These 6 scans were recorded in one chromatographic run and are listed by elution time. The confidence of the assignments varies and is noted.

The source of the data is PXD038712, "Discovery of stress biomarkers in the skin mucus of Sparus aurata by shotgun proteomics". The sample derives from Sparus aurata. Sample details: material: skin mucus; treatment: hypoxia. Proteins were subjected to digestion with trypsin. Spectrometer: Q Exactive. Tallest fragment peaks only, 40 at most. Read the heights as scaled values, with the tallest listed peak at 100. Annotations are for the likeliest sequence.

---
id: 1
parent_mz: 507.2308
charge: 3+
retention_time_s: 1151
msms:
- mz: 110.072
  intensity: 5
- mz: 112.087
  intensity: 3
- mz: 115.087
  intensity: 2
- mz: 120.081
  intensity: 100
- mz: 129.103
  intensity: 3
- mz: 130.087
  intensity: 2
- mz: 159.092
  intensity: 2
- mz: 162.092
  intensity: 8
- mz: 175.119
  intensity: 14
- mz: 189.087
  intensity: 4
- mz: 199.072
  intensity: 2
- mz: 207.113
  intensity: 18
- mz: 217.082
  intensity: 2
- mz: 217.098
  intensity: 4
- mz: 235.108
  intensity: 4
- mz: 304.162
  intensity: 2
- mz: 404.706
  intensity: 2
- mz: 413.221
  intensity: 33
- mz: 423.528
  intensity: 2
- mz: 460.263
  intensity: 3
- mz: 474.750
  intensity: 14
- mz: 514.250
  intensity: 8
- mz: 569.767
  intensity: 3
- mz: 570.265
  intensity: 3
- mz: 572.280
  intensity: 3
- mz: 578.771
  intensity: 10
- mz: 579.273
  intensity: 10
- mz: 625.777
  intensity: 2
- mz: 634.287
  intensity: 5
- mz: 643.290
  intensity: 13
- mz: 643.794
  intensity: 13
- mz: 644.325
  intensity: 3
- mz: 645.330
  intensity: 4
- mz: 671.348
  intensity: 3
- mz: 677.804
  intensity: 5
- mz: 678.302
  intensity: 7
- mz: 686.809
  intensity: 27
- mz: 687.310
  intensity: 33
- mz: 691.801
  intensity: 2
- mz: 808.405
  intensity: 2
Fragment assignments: 175.119 is y1 +R; 304.162 is y2 +E; 460.263 is y3 +R; 413.221 is y6 2+ +HVE; 514.250 is y8 2+ +SD; 578.771 is y9 2+ +E; 643.290 is y10 2+ +E; 686.809 is y11 2+ +S; 235.108 is b2 +FS; 572.280 is y4-NH3; 671.348 is y5-NH3; 808.405 is y6-NH3; 404.706 is y6-NH3 2+; 569.767 is y9-H2O 2+; 634.287 is y10-H2O 2+; 677.804 is y11-H2O 2+; 678.302 is y11-NH3 2+; 217.098 is b2-H2O; 207.113 is a2; 189.087 is internal-SE-CO; 199.072 is internal-SE-H2O; 217.082 is internal-SE; 110.072 is imm(H); 112.087 is imm(R-NH3); 120.081 is imm(F); 570.265 is y9-H2O 2+ isotope; 579.273 is y9 2+ isotope; 643.794 is y10 2+ isotope; 687.310 is y11 2+ isotope
Proposed peptide: FSEESDHVERER 99%
Modified residues: none

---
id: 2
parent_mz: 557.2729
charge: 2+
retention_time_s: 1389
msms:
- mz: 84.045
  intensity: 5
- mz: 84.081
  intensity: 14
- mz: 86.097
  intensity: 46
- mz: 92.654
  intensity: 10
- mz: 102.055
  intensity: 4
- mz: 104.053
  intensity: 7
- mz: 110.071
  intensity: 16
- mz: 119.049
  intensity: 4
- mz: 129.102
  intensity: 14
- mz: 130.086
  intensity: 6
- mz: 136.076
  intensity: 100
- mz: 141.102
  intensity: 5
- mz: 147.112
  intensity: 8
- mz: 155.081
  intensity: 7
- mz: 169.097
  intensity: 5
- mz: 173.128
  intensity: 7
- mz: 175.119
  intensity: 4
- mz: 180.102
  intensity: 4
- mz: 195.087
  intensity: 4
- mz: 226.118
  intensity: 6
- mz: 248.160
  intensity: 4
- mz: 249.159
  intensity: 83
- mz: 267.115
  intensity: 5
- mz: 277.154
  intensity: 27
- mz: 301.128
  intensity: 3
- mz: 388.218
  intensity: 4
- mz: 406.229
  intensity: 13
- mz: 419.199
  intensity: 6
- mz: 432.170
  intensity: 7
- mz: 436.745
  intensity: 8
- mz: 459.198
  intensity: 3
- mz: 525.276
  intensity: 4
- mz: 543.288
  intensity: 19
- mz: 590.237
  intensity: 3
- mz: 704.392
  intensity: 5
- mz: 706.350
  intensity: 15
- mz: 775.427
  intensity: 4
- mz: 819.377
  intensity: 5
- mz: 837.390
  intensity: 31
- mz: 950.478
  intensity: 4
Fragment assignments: 147.112 is y1 +K; 248.160 is y2 +T; 406.229 is y4 +GT; 543.288 is y5 +H; 706.350 is y6 +Y; 837.390 is y7 +M; 419.199 is y7 2+; 950.478 is y8 +I; 277.154 is b2 +YI; 129.102 is y1-H2O; 130.086 is y1-NH3; 388.218 is y4-H2O; 525.276 is y5-H2O; 819.377 is y7-H2O; 249.159 is a2; 195.087 is internal-HG; 301.128 is internal-YH; 432.170 is internal-MYH; 459.198 is internal-YHGT; 84.081 is imm(K-NH3); 86.097 is imm(L/I); 104.053 is imm(M); 110.071 is imm(H); 136.076 is imm(Y)
Proposed peptide: YIMYHGTTK 99%
Modified residues: none

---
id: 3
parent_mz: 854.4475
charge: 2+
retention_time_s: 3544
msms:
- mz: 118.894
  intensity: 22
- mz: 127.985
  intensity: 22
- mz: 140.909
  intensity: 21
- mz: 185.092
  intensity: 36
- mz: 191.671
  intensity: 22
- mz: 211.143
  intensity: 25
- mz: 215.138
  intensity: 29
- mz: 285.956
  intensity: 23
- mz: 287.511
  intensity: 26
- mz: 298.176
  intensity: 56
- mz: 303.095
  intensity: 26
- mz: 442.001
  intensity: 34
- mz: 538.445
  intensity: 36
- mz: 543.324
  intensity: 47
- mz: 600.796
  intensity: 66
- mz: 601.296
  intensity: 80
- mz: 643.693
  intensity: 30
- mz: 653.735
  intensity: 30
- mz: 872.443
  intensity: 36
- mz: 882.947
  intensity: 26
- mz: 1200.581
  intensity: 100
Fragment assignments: 872.443 is y9; 1200.581 is y13; 600.796 is y13 2+; 185.092 is b2 +SP; 298.176 is b3 +L; 601.296 is y13 2+ isotope
Proposed peptide: SPLPLPGSSPSPATTGNK 60%

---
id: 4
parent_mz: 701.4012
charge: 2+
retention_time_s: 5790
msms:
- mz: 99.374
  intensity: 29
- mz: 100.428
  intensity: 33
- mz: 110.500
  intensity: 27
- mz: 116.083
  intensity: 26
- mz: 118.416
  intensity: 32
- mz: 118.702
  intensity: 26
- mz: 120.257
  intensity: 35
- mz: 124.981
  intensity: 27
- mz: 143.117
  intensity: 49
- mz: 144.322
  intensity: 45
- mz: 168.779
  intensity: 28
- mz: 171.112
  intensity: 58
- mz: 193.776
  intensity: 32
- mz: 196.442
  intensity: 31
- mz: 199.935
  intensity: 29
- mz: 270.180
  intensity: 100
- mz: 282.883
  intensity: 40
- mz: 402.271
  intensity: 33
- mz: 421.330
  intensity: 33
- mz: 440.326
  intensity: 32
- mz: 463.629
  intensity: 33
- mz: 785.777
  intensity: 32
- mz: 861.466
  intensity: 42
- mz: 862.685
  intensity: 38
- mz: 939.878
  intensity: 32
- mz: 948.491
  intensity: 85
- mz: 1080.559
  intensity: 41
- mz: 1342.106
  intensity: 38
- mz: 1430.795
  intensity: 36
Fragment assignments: 402.271 is y4; 861.466 is y9; 948.491 is y10 +S; 171.112 is b2 +GL; 270.180 is b3 +V; 143.117 is a2
Proposed peptide: GLVAISSDVSALAAK 90%
Modified residues: none
Protein: Acetyltransferase component of pyruvate dehydrogenase complex (DLAT, A0A671VAA6)

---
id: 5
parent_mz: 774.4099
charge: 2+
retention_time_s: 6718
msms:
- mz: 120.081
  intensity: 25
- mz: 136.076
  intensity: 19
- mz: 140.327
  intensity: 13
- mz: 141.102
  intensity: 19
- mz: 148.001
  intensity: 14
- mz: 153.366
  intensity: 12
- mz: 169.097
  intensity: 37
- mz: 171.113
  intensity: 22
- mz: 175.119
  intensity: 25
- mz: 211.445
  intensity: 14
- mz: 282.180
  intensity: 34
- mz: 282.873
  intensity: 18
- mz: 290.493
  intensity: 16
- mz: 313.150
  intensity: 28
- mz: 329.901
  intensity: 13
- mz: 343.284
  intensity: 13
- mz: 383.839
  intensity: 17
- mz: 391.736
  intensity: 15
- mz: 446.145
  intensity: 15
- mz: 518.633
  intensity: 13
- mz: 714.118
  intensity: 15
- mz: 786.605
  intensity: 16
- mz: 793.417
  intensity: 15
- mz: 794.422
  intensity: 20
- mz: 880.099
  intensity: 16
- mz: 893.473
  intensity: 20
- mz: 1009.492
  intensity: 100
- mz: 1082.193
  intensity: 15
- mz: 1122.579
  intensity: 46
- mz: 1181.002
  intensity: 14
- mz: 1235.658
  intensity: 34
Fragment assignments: 175.119 is y1 +R; 793.417 is y6; 1009.492 is y8 +SE; 1122.579 is y9 +L; 1235.658 is y10 +L; 313.150 is b4; 282.180 is internal-PAL; 136.076 is imm(Y)
Proposed peptide: GSPALLSEYENVLR 90%
Modified residues: none
Protein: Coiled-coil and C2 domain-containing protein 1B (CC2D1A, A0A671TME7)

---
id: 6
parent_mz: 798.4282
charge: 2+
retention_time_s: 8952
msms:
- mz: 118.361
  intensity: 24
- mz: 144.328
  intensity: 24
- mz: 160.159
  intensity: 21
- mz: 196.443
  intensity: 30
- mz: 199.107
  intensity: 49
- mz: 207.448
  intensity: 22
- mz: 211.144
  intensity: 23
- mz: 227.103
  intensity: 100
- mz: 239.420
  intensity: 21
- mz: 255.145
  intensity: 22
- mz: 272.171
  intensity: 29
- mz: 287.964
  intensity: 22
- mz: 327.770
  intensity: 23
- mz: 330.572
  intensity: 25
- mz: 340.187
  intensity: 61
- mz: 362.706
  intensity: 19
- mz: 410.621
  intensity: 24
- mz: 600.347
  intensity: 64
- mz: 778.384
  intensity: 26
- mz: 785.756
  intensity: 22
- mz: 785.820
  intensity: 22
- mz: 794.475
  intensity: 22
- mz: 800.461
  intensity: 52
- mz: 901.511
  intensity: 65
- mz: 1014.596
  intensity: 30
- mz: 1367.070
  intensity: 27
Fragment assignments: 272.171 is y2 +PR; 600.347 is y5 +LTN; 800.461 is y7 +SL; 901.511 is y8 +T; 1014.596 is y9 +L; 255.145 is y2-NH3; 778.384 is b7-H2O; 340.187 is internal-LPE
Proposed peptide: [Gln->pyro-Glu]-QMLPELTSLLTNPR 90%
Modified residues: cyclisation to pyroglutamate on the N-terminus
Protein: Plakophilin 1 (PKP1, A0A671YI06)